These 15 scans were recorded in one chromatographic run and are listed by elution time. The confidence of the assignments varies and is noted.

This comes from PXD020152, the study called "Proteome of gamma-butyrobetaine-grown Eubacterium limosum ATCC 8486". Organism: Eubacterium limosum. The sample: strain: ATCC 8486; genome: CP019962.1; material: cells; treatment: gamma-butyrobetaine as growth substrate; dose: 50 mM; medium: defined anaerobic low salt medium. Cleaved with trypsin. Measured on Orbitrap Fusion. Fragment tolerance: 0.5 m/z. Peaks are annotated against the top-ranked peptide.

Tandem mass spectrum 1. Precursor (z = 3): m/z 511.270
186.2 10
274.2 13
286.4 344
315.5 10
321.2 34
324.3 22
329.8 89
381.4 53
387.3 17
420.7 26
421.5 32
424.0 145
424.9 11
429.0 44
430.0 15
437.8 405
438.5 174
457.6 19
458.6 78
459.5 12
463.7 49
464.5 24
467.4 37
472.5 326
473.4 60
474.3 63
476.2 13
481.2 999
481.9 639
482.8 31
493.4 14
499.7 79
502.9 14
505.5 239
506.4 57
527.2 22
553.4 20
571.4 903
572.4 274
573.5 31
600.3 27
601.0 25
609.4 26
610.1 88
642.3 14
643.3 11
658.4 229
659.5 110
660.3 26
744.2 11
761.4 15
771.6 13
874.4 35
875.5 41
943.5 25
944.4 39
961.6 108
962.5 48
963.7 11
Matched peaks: 474.3 (y(4)) | 571.4 (y(5)) | 286.4 (y(5)^2) | 658.4 (y(6)) | 329.8 (y(6)^2) | 324.3 (b(6)^2) | 381.4 (b(7)^2) | 874.4 (b(8)) | 437.8 (b(8)^2) | 961.6 (b(9)) | 481.2 (b(9)^2) | 553.4 (y(5)-H2O) | 943.5 (b(9)-H2O) | 944.4 (b(9)-NH3) | 472.5 (b(9)-H2O^2) | 505.5 (precursor-H2O^3) | 572.4 (y(5)+i) | 659.5 (y(6)+i) | 962.5 (b(9)+i)
Call: SGHHIDNLSPSIVR
Confidence: 0.99
Calculated mass: 1530.7903 Da

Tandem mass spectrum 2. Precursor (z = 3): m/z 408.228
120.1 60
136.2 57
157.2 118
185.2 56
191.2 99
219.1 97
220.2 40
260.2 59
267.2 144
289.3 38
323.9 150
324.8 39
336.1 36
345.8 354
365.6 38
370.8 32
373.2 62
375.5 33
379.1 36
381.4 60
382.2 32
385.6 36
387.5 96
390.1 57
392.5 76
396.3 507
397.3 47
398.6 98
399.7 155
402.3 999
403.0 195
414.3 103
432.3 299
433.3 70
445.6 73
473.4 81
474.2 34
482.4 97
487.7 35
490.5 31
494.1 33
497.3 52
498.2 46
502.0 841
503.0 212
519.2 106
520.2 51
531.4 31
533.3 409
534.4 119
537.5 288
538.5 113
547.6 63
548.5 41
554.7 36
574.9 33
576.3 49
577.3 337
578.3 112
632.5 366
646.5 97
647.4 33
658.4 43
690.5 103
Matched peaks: 260.2 (y(2)) | 432.3 (y(4)) | 533.3 (y(5)) | 267.2 (y(5)^2) | 646.5 (y(6)) | 323.9 (y(6)^2) | 414.3 (b(4)) | 577.3 (b(5)) | 289.3 (b(5)^2) | 690.5 (b(6)) | 345.8 (b(6)^2) | 396.3 (b(7)^2) | 482.4 (b(9)^2) | 387.5 (b(7)-H2O^2) | 473.4 (b(9)-H2O^2) | 402.3 (precursor-H2O^3) | 433.3 (y(4)+i) | 534.4 (y(5)+i) | 578.3 (b(5)+i) | 647.4 (y(6)+i)
Call: KADVYITGDLK
Confidence: 0.99
Calculated mass: 1221.6605 Da

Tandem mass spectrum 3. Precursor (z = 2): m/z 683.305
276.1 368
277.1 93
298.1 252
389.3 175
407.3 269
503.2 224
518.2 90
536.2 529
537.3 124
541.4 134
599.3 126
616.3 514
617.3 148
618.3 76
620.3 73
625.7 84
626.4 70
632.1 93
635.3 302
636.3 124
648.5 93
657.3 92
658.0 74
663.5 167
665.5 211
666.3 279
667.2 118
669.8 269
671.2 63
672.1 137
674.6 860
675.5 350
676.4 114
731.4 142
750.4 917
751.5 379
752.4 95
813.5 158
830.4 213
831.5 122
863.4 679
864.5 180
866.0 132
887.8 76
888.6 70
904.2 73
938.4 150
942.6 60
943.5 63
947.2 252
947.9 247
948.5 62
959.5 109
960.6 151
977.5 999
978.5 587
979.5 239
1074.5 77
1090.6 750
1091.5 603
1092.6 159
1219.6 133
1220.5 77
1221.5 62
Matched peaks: 407.3 (y(3)) | 536.2 (y(4)) | 635.3 (y(5)) | 750.4 (y(6)) | 863.4 (y(7)) | 977.5 (y(8)) | 1090.6 (y(9)) | 625.7 (y(10)^2) | 503.2 (b(4)) | 616.3 (b(5)) | 731.4 (b(6)) | 830.4 (b(7)) | 959.5 (b(8)) | 1219.6 (b(10)) | 518.2 (y(4)-H2O) | 599.3 (b(5)-NH3) | 813.5 (b(7)-NH3) | 276.1 (b(2) or y(2)) | 389.3 (b(3) or y(3)-H2O) | 674.6 (precursor-H2O^2) | 537.3 (y(4)+i) | 636.3 (y(5)+i) | 751.5 (y(6)+i) | 831.5 (b(7)+i) | 864.5 (y(7)+i) | 978.5 (y(8)+i) | 1091.5 (y(9)+i) | 1220.5 (b(10)+i)
Call: DC(cam)LNLDVEMEK
Confidence: 0.99
Calculated mass: 1364.5952 Da

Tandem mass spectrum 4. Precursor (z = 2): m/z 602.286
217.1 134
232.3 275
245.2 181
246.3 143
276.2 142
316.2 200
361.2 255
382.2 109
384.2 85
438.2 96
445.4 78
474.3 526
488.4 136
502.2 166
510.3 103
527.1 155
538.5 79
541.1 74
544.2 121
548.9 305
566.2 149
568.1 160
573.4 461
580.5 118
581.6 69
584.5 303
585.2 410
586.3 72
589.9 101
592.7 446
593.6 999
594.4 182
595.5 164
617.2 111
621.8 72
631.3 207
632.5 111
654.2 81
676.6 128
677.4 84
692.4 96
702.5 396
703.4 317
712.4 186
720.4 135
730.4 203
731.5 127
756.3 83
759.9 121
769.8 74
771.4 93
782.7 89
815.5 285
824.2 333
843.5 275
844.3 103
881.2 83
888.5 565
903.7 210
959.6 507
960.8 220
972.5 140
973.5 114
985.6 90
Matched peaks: 232.3 (y(2)) | 361.2 (y(3)) | 474.3 (y(4)) | 573.4 (y(5)) | 702.5 (y(6)) | 888.5 (y(7)) | 959.6 (y(8)) | 245.2 (b(2)) | 316.2 (b(3)) | 502.2 (b(4)) | 631.3 (b(5)) | 730.4 (b(6)) | 843.5 (b(7)) | 972.5 (b(8)) | 712.4 (b(6)-H2O) | 217.1 (a(2)) | 815.5 (a(7)) | 593.6 (precursor-H2O^2) | 632.5 (b(5)+i) | 960.8 (y(8)+i)
Call: DEAWEVIEGR
Confidence: 0.99
Calculated mass: 1202.5568 Da

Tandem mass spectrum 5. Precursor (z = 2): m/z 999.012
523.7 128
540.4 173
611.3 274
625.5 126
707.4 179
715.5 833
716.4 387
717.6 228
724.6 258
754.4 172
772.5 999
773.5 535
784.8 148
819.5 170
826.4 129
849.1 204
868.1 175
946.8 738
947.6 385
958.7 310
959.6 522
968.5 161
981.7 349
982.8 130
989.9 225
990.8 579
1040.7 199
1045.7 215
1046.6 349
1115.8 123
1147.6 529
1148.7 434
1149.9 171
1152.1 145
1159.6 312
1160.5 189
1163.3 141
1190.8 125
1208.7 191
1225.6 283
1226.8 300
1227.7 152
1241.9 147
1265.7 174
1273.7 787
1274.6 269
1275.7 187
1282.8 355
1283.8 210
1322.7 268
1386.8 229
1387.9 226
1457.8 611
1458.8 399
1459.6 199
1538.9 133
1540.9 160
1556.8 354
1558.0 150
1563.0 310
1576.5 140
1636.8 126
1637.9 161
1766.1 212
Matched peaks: 715.5 (y(7)) | 772.5 (y(8)) | 958.7 (y(9)) | 1159.6 (y(11)) | 1273.7 (y(12)) | 1386.8 (y(13)) | 1457.8 (y(14)) | 1556.8 (y(15)) | 540.4 (b(6)) | 611.3 (b(7)) | 724.6 (b(8)) | 1225.6 (b(12)) | 1282.8 (b(13)) | 1636.8 (b(17)) | 1766.1 (b(18)) | 754.4 (y(8)-H2O) | 1538.9 (y(15)-H2O) | 707.4 (b(8)-NH3) | 1208.7 (b(12)-NH3) | 1265.7 (b(13)-NH3) | 989.9 (precursor-H2O^2) | 716.4 (y(7)+i) | 773.5 (y(8)+i) | 1160.5 (y(11)+i) | 1274.6 (y(12)+i) | 1283.8 (b(13)+i) | 1387.9 (y(13)+i) | 1458.8 (y(14)+i) | 1558.0 (y(15)+i)
Call: AGVNVVAINNSWGPGTVEGR
Confidence: 0.50
Alternative assignments: AGVNVVAINNSWGPSAVEGR, probability 0.45

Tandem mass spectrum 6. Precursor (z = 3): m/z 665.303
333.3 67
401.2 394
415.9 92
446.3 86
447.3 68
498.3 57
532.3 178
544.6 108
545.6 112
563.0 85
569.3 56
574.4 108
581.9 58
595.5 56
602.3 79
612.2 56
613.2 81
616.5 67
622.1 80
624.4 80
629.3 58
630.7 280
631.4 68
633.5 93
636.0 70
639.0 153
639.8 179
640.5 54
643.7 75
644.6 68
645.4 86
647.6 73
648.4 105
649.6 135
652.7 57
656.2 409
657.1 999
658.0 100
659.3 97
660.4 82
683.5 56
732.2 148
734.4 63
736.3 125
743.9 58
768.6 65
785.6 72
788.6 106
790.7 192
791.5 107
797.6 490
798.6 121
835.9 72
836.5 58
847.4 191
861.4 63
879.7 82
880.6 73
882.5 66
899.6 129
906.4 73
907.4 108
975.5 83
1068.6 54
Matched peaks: 401.2 (y(3)) | 532.3 (y(4)) | 660.4 (y(5)) | 906.4 (y(7)) | 574.4 (y(9)^2) | 630.7 (y(10)^2) | 734.4 (b(6)) | 847.4 (b(7)) | 975.5 (b(8)) | 544.6 (b(9)^2) | 602.3 (b(10)^2) | 732.2 (b(12)^2) | 797.6 (b(13)^2) | 788.6 (b(13)-H2O^2)
Call: TWQC(cam)GTIQLDMQMPER
Confidence: 0.99
Calculated mass: 1992.8856 Da

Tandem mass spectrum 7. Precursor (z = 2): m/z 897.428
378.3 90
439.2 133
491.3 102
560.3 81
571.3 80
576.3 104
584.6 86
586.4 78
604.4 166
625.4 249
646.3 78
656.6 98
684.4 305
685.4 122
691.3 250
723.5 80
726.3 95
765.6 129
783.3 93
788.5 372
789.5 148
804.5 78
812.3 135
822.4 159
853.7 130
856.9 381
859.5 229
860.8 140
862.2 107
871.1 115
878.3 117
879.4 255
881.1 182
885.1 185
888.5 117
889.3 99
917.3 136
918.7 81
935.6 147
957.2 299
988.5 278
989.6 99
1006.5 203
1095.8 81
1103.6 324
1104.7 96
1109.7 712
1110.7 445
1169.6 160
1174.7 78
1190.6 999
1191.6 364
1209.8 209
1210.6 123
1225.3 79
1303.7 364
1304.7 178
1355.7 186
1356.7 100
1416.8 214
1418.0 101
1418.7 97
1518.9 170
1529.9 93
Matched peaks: 439.2 (y(3)) | 625.4 (y(5)) | 788.5 (y(6)) | 859.5 (y(7)) | 988.5 (y(8)) | 1103.6 (y(9)) | 1190.6 (y(10)) | 1303.7 (y(11)) | 1416.8 (y(12)) | 1529.9 (y(13)) | 765.6 (y(13)^2) | 378.3 (b(3)) | 491.3 (b(4)) | 604.4 (b(5)) | 935.6 (b(8)) | 1006.5 (b(9)) | 1169.6 (b(10)) | 1355.7 (b(12)) | 1518.9 (b(13)) | 586.4 (b(5)-H2O) | 888.5 (precursor-H2O^2) | 789.5 (y(6)+i) | 989.6 (y(8)+i) | 1104.7 (y(9)+i) | 1191.6 (y(10)+i) | 1304.7 (y(11)+i) | 1356.7 (b(12)+i)
Call: TYLLLSDEAYDAYEK
Confidence: 0.99
Calculated mass: 1792.8407 Da

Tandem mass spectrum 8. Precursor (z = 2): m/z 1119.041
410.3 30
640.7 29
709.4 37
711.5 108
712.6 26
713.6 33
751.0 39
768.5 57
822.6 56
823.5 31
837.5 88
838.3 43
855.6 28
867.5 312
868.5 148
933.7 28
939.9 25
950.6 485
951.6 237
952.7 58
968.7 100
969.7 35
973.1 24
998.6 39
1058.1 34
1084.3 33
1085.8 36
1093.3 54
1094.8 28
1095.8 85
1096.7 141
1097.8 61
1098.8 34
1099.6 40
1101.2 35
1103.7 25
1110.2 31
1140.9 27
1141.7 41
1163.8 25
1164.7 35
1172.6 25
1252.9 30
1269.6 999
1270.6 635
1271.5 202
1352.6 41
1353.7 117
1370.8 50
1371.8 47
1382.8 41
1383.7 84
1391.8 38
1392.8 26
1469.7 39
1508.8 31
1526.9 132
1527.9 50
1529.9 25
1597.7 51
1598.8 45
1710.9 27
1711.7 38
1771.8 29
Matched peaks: 867.5 (y(7)) | 998.6 (y(8)) | 1172.6 (y(10)) | 1269.6 (y(11)) | 1382.8 (y(12)) | 1469.7 (y(13)) | 1526.9 (y(14)) | 1597.7 (y(15)) | 1710.9 (y(16)) | 711.5 (b(8)) | 768.5 (b(9)) | 855.6 (b(10)) | 968.7 (b(11)) | 1370.8 (b(15)) | 1508.8 (y(14)-H2O) | 837.5 (b(10)-H2O) | 950.6 (b(11)-H2O) | 1110.2 (precursor-H2O^2) | 712.6 (b(8)+i) | 838.3 (b(10)-H2O+i) | 868.5 (y(7)+i) | 951.6 (b(11)-H2O+i) | 969.7 (b(11)+i) | 1270.6 (y(11)+i) | 1371.8 (b(15)+i) | 1527.9 (y(14)+i) | 1598.8 (y(15)+i)
Call: AGDVLALAGSIPSSMPSDTYER
Confidence: 0.90
Calculated mass: 2236.0682 Da

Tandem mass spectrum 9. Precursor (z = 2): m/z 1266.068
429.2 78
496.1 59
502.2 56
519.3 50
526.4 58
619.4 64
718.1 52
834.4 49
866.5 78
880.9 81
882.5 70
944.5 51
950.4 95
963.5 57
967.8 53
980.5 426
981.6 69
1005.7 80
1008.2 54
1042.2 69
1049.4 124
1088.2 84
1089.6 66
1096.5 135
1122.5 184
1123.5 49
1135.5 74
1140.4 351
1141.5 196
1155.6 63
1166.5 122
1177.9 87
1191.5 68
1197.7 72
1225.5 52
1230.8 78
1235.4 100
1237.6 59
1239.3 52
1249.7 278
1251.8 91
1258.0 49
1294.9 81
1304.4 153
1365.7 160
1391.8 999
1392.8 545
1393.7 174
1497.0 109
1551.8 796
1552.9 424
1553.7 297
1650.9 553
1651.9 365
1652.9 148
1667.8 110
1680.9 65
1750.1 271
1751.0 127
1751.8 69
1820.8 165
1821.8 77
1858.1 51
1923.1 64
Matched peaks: 1166.5 (y(10)) | 619.4 (y(11)^2) | 1391.8 (y(13)) | 1551.8 (y(14)) | 1650.9 (y(15)) | 1750.1 (y(16)) | 1820.8 (y(17)) | 1049.4 (y(19)^2) | 1140.4 (b(10)) | 1365.7 (b(13)) | 1680.9 (b(16)) | 1923.1 (b(18)) | 834.4 (y(7)-NH3) | 866.5 (y(16)-H2O^2) | 1122.5 (b(10)-H2O) | 980.5 (y(8) or b(9)) | 1294.9 (y(12) or b(12)) | 1123.5 (b(10)-H2O+i) | 1141.5 (b(10)+i) | 1392.8 (y(13)+i) | 1552.9 (y(14)+i) | 1651.9 (y(15)+i) | 1751.0 (y(16)+i) | 1821.8 (y(17)+i)
Call: FDGDEFAVVC(cam)PGAGEEELEAVYK
Confidence: 0.99
Calculated mass: 2530.1210 Da

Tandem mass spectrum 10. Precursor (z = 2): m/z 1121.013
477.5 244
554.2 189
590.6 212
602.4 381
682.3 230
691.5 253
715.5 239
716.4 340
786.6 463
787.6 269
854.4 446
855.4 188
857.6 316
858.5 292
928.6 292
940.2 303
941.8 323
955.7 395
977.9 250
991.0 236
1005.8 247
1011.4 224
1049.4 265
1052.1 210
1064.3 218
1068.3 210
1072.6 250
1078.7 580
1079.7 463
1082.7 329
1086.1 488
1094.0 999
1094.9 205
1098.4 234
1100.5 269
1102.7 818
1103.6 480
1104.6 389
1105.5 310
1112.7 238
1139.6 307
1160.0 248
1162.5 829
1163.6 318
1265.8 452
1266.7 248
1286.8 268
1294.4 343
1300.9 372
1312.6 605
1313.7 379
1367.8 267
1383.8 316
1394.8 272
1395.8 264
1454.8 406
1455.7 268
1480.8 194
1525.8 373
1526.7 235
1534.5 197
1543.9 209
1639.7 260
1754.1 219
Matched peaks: 477.5 (y(5)) | 590.6 (y(6)) | 691.5 (y(7)) | 854.4 (y(8)) | 955.7 (y(9)) | 1102.7 (y(10)) | 1265.8 (y(11)) | 1394.8 (y(12)) | 1525.8 (y(13)) | 1639.7 (y(14)) | 1754.1 (y(15)) | 991.0 (y(17)^2) | 602.4 (b(5)) | 716.4 (b(6)) | 1139.6 (b(9)) | 1286.8 (b(10)) | 855.4 (y(8)+i) | 1103.6 (y(10)+i) | 1266.7 (y(11)+i) | 1395.8 (y(12)+i) | 1526.7 (y(13)+i)
Call: MENLNNMEYFTYTIGSVSK
Confidence: 0.99
Calculated mass: 2240.0130 Da

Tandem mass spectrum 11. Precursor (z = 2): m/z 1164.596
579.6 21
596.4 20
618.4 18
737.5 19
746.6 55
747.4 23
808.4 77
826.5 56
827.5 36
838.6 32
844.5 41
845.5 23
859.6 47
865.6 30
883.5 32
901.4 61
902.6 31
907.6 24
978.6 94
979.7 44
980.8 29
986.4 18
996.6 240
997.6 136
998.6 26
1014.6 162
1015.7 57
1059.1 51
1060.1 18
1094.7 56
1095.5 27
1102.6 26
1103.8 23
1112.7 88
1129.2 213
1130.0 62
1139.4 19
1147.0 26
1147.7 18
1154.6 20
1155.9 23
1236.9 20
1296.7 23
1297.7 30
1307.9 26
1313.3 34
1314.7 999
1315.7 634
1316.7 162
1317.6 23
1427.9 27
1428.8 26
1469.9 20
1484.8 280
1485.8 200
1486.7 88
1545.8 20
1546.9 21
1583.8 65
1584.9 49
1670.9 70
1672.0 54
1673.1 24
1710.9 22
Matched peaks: 618.4 (y(5)) | 746.6 (y(6)) | 859.6 (y(7)) | 1102.6 (y(9)) | 1314.7 (y(11)) | 1427.9 (y(12)) | 1484.8 (y(13)) | 1583.8 (y(14)) | 1670.9 (y(15)) | 844.5 (b(9)) | 901.4 (b(10)) | 1014.6 (b(11)) | 1469.9 (b(15)) | 1710.9 (b(17)) | 1296.7 (y(11)-H2O) | 1297.7 (y(11)-NH3) | 826.5 (b(9)-H2O) | 883.5 (b(10)-H2O) | 996.6 (b(11)-H2O) | 747.4 (y(6)+i) | 827.5 (b(9)-H2O+i) | 845.5 (b(9)+i) | 902.6 (b(10)+i) | 997.6 (b(11)-H2O+i) | 1015.7 (b(11)+i) | 1315.7 (y(11)+i) | 1428.8 (y(12)+i) | 1485.8 (y(13)+i) | 1584.9 (y(14)+i) | 1672.0 (y(15)+i)
Call: VISEASASVGIPDGWIQNLESR
Confidence: 0.90
Calculated mass: 2327.1757 Da

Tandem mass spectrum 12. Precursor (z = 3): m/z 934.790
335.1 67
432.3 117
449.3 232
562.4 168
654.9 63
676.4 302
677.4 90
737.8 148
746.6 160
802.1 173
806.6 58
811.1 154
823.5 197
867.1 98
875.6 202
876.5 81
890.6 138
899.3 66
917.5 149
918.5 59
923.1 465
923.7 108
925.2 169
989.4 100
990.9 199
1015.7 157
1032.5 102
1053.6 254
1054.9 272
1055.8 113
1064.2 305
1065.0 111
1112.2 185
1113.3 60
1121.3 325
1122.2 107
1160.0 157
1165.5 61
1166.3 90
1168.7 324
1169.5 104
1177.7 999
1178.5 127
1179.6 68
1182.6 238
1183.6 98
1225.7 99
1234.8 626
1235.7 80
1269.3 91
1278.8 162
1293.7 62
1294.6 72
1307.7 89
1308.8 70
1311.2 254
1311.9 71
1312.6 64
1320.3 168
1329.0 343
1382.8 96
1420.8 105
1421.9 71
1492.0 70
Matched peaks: 335.1 (y(3)) | 449.3 (y(4)) | 562.4 (y(5)) | 676.4 (y(6)) | 823.5 (y(7)) | 1053.6 (y(9)) | 1182.6 (y(10)) | 1382.8 (y(12)) | 1166.3 (y(20)^2) | 1307.7 (b(11)) | 1420.8 (b(12)) | 1492.0 (b(13)) | 746.6 (b(13)^2) | 811.1 (b(14)^2) | 875.6 (b(15)^2) | 990.9 (b(17)^2) | 1064.2 (b(18)^2) | 1121.3 (b(19)^2) | 1177.7 (b(20)^2) | 1234.8 (b(21)^2) | 1329.0 (b(23)^2) | 432.3 (y(4)-NH3) | 806.6 (y(7)-NH3) | 1165.5 (y(10)-NH3) | 1293.7 (y(11)-H2O) | 1294.6 (y(11)-NH3) | 802.1 (b(14)-H2O^2) | 1112.2 (b(19)-H2O^2) | 1168.7 (b(20)-H2O^2) | 1225.7 (b(21)-H2O^2) | 1269.3 (b(22)-H2O^2) | 1015.7 (y(17)^2 or b(9)) | 677.4 (y(6)+i) | 1183.6 (y(10)+i) | 1308.8 (b(11)+i) | 1421.9 (b(12)+i)
Call: KIETLTSEIYELAEEDDFNINSTK
Confidence: 0.99
Calculated mass: 2801.3495 Da

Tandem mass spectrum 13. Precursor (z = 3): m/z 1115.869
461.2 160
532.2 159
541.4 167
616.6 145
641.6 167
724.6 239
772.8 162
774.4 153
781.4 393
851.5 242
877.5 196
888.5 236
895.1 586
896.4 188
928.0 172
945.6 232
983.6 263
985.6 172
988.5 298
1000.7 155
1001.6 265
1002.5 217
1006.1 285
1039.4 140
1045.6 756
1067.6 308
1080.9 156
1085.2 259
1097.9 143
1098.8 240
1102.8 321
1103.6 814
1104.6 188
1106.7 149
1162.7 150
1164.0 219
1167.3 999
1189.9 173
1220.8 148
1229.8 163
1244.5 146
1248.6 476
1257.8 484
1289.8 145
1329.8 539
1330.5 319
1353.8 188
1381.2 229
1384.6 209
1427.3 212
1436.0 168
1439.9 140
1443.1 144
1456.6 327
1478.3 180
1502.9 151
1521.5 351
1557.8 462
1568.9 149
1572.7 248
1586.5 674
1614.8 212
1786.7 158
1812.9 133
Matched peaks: 774.4 (y(6)) | 888.5 (y(7)) | 1001.6 (y(8)) | 616.6 (y(10)^2) | 781.4 (y(13)^2) | 895.1 (y(16)^2) | 945.6 (y(17)^2) | 1045.6 (y(19)^2) | 1329.8 (y(23)^2) | 1572.7 (y(27)^2) | 461.2 (b(4)) | 851.5 (b(7)) | 1557.8 (b(13)) | 1614.8 (b(14)) | 1229.8 (b(22)^2) | 1586.5 (b(28)^2) | 983.6 (y(8)-H2O) | 1220.8 (b(22)-H2O^2) | 1456.6 (b(12) or b(26)-H2O^2)
Call: TTEEQVYYLESLTGGLDQSTELNELDEIR
Confidence: 0.99
Calculated mass: 3344.5784 Da

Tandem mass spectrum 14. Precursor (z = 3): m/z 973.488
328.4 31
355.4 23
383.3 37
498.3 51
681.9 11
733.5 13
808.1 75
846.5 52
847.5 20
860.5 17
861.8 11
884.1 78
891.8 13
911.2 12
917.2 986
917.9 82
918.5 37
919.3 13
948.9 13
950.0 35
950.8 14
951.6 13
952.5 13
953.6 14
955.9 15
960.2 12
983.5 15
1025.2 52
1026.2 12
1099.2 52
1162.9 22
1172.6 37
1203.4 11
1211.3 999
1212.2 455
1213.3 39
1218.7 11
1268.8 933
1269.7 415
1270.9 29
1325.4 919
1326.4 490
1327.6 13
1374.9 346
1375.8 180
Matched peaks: 1025.2 (y(18)^2) | 1162.9 (y(20)^2) | 1211.3 (y(21)^2) | 808.1 (y(21)^3) | 1268.8 (y(22)^2) | 846.5 (y(22)^3) | 1325.4 (y(23)^2) | 884.1 (y(23)^3) | 1374.9 (y(24)^2) | 917.2 (y(24)^3) | 950.0 (y(25)^3) | 383.3 (b(4)) | 498.3 (b(5)) | 355.4 (a(4))
Call: AVVIDPQFLDTLEDHYLTDGMGEVIK
Confidence: 0.90
Calculated mass: 2917.4419 Da

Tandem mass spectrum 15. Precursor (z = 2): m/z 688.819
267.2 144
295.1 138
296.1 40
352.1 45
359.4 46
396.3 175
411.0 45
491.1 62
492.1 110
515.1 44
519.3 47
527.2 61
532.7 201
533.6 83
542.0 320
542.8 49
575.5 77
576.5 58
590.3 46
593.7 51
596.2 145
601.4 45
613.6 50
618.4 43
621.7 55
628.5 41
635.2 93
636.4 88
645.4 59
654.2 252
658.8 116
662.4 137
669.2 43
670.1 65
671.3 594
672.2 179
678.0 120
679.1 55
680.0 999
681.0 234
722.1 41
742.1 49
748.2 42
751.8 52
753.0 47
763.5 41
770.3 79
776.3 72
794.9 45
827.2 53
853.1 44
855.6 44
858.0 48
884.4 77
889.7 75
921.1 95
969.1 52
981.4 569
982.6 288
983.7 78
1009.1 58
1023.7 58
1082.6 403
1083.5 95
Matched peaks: 671.3 (y(5)) | 884.4 (y(8)) | 981.4 (y(9)) | 1082.6 (y(10)) | 542.0 (y(10)^2) | 295.1 (b(2)) | 396.3 (b(3)) | 267.2 (a(2)) | 680.0 (precursor-H2O^2) | 672.2 (y(5)+i) | 982.6 (y(9)+i) | 1083.5 (y(10)+i)
Call: YMTPGGVFDAYR
Confidence: 0.99
Calculated mass: 1375.6231 Da